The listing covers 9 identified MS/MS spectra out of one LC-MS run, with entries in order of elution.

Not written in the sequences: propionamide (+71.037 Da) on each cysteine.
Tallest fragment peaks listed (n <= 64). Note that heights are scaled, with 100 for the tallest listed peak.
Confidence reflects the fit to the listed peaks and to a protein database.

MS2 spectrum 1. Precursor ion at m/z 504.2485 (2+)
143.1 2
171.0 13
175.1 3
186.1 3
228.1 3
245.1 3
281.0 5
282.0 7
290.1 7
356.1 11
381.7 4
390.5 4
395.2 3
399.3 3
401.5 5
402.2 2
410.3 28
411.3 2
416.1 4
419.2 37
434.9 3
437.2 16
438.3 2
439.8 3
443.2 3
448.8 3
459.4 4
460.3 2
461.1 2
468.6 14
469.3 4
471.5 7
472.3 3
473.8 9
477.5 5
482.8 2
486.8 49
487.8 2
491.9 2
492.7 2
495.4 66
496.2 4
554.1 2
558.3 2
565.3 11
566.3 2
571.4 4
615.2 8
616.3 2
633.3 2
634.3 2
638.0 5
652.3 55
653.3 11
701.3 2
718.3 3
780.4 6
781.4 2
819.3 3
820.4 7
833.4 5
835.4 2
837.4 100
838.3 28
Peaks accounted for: 175.1 is y1, 290.1 is y2, 437.2 is y3, 565.3 is y4, 652.3 is y5, 780.4 is y6, 837.4 is y7, 468.6 is y8 2+, 171.0 is b2, 228.1 is b3, 356.1 is b4, 443.2 is b5, 571.4 is b6, 718.3 is b7, 833.4 is b8, 634.3 is y5-H2O, 819.3 is y7-H2O, 820.4 is y7-NH3, 410.3 is y7-H2O 2+, 554.1 is b6-NH3, 701.3 is b7-NH3, 143.1 is a2, 419.2 is y7 2+ or y3-H2O, 495.4 is precursor-H2O 2+, 438.3 is y3 iso1, 566.3 is y4 iso1, 653.3 is y5 iso1, 781.4 is y6 iso1, 838.3 is y7 iso1
Best hit: AVGQSQFDR (99%)
Backbone bonds with an ion: 8 of 8; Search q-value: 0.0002; Residues whose order the peaks leave open: none

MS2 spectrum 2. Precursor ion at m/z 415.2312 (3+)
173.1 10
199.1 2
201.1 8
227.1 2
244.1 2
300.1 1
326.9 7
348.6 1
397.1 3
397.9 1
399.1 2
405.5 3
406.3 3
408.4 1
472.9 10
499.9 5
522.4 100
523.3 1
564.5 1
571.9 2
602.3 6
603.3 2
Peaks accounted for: 472.9 is y9 2+, 522.4 is y10 2+, 201.1 is b2, 173.1 is a2
Best hit: TVVFVSHAQAGK (90%)
Backbone bonds with an ion: 2 of 11; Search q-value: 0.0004; Residues whose order the peaks leave open: T1-V2, F4-K12

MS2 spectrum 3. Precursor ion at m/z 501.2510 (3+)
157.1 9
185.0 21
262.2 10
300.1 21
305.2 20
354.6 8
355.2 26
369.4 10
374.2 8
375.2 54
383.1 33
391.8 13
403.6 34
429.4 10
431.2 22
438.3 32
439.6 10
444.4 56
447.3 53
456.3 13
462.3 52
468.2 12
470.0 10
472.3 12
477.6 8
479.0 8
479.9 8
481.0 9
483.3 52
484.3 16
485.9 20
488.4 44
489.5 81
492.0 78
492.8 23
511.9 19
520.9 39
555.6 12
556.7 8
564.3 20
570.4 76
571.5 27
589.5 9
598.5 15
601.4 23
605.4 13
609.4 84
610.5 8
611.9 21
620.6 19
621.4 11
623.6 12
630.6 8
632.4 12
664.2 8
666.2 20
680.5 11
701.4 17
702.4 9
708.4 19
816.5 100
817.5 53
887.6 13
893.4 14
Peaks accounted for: 262.2 is y2, 375.2 is y3, 462.3 is y4, 609.4 is y5, 305.2 is y5 2+, 369.4 is y6 2+, 470.0 is y9 2+, 632.4 is y12 2+, 708.4 is b7, 354.6 is b7 2+, 383.1 is b8 2+, 893.4 is b9, 447.3 is b9 2+, 520.9 is b10 2+, 664.2 is b13 2+, 157.1 is y1-H2O, 431.2 is b4-H2O, 438.3 is b9-H2O 2+, 511.9 is b10-H2O 2+, 611.9 is b12-H2O 2+, 564.3 is b5 or b11 2+, 610.5 is y5 iso1
Best hit: THPLDGSGQFSLSR (99%)
Backbone bonds with an ion: 9 of 13; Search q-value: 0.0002; Residues whose order the peaks leave open: T1-H2, P3-D5, G6-S7

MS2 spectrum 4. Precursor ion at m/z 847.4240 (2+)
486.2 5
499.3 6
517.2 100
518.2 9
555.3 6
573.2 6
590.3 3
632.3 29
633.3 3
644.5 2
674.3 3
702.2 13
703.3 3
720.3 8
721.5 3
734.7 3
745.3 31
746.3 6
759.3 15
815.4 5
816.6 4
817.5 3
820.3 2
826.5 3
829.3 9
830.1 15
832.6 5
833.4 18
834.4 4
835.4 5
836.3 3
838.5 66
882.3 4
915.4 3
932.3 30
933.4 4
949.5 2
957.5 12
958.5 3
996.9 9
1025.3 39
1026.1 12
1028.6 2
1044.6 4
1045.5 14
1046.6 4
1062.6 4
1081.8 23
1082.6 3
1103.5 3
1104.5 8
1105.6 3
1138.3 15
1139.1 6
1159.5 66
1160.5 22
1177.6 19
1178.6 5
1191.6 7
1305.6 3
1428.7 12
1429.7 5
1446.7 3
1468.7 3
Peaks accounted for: 517.2 is y5, 632.3 is y6, 745.3 is y7, 957.5 is y9, 1104.5 is y10, 1191.6 is y11, 1305.6 is y12, 1468.7 is y13, 590.3 is b5, 949.5 is b8, 1062.6 is b9, 1177.6 is b10, 1446.7 is b13, 499.3 is y5-H2O, 826.5 is y8-H2O, 486.2 is b4-NH3, 573.2 is b5-NH3, 720.3 is b6-NH3, 833.4 is b7-NH3, 932.3 is b8-NH3, 1044.6 is b9-H2O, 1045.5 is b9-NH3, 1159.5 is b10-H2O, 1428.7 is b13-H2O, 838.5 is precursor-H2O 2+, 518.2 is y5 iso1, 633.3 is y6 iso1, 721.5 is b6-NH3 iso1, 746.3 is y7 iso1, 834.4 is b7-NH3 iso1, 933.4 is b8-NH3 iso1, 958.5 is y9 iso1, 1046.6 is b9-NH3 iso1, 1105.6 is y10 iso1, 1178.6 is b10 iso1
Best hit: QPYNSFLVLDPGDTK (99%)
Backbone bonds with an ion: 9 of 14; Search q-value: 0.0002; Residues whose order the peaks leave open: Q1-P2, L7-V8, P11-D13, T14-K15

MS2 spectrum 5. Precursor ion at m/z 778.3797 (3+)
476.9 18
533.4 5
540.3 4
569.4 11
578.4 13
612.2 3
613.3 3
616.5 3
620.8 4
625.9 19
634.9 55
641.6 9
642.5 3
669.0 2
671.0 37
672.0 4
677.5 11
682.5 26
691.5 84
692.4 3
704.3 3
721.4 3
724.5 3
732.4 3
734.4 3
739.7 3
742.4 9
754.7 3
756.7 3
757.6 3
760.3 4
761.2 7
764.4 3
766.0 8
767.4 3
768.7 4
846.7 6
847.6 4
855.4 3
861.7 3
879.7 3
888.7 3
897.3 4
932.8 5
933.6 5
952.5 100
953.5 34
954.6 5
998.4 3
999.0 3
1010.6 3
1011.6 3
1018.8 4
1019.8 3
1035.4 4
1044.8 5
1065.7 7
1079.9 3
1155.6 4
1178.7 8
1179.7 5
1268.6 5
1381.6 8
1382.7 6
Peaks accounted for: 540.3 is y4, 742.4 is y6, 855.4 is y7, 952.5 is y8, 476.9 is y8 2+, 1065.7 is y9, 1178.7 is y10, 1155.6 is b12, 578.4 is b12 2+, 1268.6 is b13, 634.9 is b13 2+, 1381.6 is b14, 691.5 is b14 2+, 724.5 is y6-H2O, 569.4 is b12-H2O 2+, 625.9 is b13-H2O 2+, 682.5 is b14-H2O 2+, 953.5 is y8 iso1, 1179.7 is y10 iso1, 1382.7 is b14 iso1
Best hit: GGGGFHDPDDTVLIPITTAMYR (90%)
Backbone bonds with an ion: 6 of 21; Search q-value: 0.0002; Residues whose order the peaks leave open: G1-V12, A19-R22

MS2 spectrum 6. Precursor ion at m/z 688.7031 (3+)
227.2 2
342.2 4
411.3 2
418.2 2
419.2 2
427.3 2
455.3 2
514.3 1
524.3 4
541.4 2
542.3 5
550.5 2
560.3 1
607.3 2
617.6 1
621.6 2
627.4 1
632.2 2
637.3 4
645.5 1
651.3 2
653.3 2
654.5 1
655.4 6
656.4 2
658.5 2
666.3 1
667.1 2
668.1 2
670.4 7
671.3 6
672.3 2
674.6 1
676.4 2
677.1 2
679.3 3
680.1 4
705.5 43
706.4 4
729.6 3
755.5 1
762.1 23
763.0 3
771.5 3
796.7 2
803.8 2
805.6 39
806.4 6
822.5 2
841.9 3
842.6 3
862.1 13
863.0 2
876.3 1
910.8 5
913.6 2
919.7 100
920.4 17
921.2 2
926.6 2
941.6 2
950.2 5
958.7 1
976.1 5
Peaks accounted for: 705.5 is y13 2+, 762.1 is y14 2+, 805.6 is y15 2+, 862.1 is y16 2+, 919.7 is y17 2+, 976.1 is y18 2+, 342.2 is b3, 542.3 is b5, 524.3 is b5-H2O, 637.3 is b6-H2O
Best hit: IIDLSLPIDDTLAETHAAR (90%)
Backbone bonds with an ion: 6 of 18; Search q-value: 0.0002; Residues whose order the peaks leave open: P7-R19

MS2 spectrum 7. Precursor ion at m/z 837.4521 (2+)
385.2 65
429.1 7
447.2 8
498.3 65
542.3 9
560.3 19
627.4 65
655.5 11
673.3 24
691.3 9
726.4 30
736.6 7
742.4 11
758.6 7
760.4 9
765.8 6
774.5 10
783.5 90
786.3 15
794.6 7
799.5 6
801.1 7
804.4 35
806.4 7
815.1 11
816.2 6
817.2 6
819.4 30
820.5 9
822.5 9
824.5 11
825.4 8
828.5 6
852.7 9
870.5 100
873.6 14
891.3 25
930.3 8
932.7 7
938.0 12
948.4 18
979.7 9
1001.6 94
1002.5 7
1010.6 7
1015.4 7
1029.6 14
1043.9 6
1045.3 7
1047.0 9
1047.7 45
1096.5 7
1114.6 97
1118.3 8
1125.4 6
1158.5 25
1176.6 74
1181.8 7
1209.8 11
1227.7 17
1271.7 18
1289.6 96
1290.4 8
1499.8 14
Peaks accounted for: 385.2 is y3, 498.3 is y4, 627.4 is y5, 726.4 is y6, 783.5 is y7, 870.5 is y8, 1001.6 is y9, 1114.6 is y10, 1227.7 is y11, 447.2 is b4, 560.3 is b5, 673.3 is b6, 804.4 is b7, 891.3 is b8, 948.4 is b9, 1047.7 is b10, 1176.6 is b11, 1289.6 is b12, 1499.8 is b14, 1096.5 is y10-H2O, 1209.8 is y11-H2O, 429.1 is b4-H2O, 542.3 is b5-H2O, 786.3 is b7-H2O, 930.3 is b9-H2O, 1029.6 is b10-H2O, 1158.5 is b11-H2O, 1271.7 is b12-H2O, 828.5 is precursor-H2O 2+, 1002.5 is y9 iso1, 1290.4 is b12 iso1
Best hit: LDSMILMSGVELPIR (99%)
Backbone bonds with an ion: 10 of 14; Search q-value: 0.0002; Residues whose order the peaks leave open: L1-M4, P13-I14

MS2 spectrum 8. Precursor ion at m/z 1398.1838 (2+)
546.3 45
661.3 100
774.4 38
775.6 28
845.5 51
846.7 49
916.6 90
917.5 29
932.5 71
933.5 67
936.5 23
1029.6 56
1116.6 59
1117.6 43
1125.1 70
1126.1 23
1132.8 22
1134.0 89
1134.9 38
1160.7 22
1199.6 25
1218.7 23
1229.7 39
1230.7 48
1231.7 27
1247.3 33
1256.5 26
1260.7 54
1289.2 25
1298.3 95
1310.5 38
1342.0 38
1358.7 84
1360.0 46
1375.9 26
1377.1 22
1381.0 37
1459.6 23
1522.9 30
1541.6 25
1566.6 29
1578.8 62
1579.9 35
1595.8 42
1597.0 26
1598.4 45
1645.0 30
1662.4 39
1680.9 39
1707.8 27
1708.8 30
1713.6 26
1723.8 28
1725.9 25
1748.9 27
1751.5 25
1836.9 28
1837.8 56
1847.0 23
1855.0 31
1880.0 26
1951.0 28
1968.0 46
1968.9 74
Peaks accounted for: 546.3 is y5, 661.3 is y6, 774.4 is y7, 845.5 is y8, 916.6 is y9, 1029.6 is y10, 1116.6 is y11, 1229.7 is y12, 1358.7 is y13, 1578.8 is y15, 1707.8 is y16, 1836.9 is y17, 1968.0 is y18, 1125.1 is y21 2+, 1298.3 is y25 2+, 1566.6 is b15, 1880.0 is b18, 1951.0 is b19, 1289.2 is y25-H2O 2+, 1199.6 is b12-H2O, 1748.9 is b17-H2O, 917.5 is y9 iso1, 1117.6 is y11 iso1, 1579.9 is y15 iso1, 1708.8 is y16 iso1
Best hit: TVTSGTPLAMEEGYELSIAAIDIDGNK (99%)
Backbone bonds with an ion: 15 of 26; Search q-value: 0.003; Residues whose order the peaks leave open: T1-V2, T3-T6, P7-A9, G13-Y14, I23-K27

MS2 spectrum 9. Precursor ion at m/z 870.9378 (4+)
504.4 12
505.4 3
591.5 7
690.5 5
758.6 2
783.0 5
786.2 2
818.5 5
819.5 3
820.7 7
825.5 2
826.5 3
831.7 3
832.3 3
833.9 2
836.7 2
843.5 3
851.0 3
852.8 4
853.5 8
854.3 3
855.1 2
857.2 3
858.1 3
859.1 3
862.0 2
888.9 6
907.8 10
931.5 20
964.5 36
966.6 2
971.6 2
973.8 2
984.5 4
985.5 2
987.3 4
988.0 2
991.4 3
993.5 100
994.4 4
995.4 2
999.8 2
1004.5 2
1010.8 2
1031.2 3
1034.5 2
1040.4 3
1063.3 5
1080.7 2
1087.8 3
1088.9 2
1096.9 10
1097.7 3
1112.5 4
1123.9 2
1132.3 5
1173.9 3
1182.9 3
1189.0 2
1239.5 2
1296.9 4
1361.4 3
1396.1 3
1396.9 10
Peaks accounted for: 504.4 is y4, 591.5 is y5, 690.5 is y6, 818.5 is y8, 1096.9 is b20 2+, 1132.3 is b21 2+, 964.5 is b28 3+, 993.5 is b29 3+, 853.5 is b9-H2O, 505.4 is y4 iso1, 819.5 is y8 iso1
Best hit: GGDM(ox)GIINPAEQFDKFNEVIATLDAGAVSPIFK (90%)
Backbone bonds with an ion: 6 of 32; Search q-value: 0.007; Residues whose order the peaks leave open: G1-I20, T22-A25, G26-A27, P30-K33

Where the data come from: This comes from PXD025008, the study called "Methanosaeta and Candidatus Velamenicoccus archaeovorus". Differential ultracentrifugation (10 000 S and 100 S), protein extraction, SDS-PAGE with 10 slices per lane, in-gel trypsin digestion, C18 ZipTip cleanup, Easy-nLC II nano-HPLC with LTQ Orbitrap Velos MS/MS. Conditions of this sample: run type: fraction series; organism: Methanosaeta and Candidatus Velamenicoccus archaeovorus (enrichment culture); material: cells; medium: methanogenic medium with limonene as carbon source; extract: 10 000 S pellet (10kS cells); fraction: gel slice 02. Digest: trypsin. Acquisition: CID on LTQ Orbitrap Velos. MS2 resolution: low (0.5 m/z tolerance).